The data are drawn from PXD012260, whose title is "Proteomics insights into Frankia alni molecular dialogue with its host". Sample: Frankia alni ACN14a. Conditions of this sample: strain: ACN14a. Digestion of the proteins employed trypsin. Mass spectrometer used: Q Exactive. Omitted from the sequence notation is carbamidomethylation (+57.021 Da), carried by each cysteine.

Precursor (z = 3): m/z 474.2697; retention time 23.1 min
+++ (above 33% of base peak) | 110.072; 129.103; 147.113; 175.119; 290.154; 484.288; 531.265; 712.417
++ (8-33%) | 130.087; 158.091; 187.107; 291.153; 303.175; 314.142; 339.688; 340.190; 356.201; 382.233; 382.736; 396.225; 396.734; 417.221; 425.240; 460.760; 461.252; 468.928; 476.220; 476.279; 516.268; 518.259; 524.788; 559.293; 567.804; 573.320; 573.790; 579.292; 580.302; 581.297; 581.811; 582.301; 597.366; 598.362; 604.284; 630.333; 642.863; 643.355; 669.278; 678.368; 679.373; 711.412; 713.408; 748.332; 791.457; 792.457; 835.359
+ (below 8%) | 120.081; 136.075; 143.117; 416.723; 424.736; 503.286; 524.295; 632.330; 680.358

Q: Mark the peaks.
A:
  147.113 y1 +K
  484.288 b4
  597.366 b5 +L
  711.412 b6 +N
  424.736 b7 2+ +H
  524.295 b9 2+ +AQ
  129.103 y1-H2O
  130.087 y1-NH3
  518.259 y9-NH3 2+
  567.804 y10-NH3 2+
  110.072 imm H

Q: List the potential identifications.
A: RLVDLNHAQNIK, 90%
Apparently also in the isolation window: HGRIDVLVNNAGR/3 at m/z 474.26, with y1 175.119, y3 303.175, y4 417.221, y5 531.265, y6 630.333, b6 678.368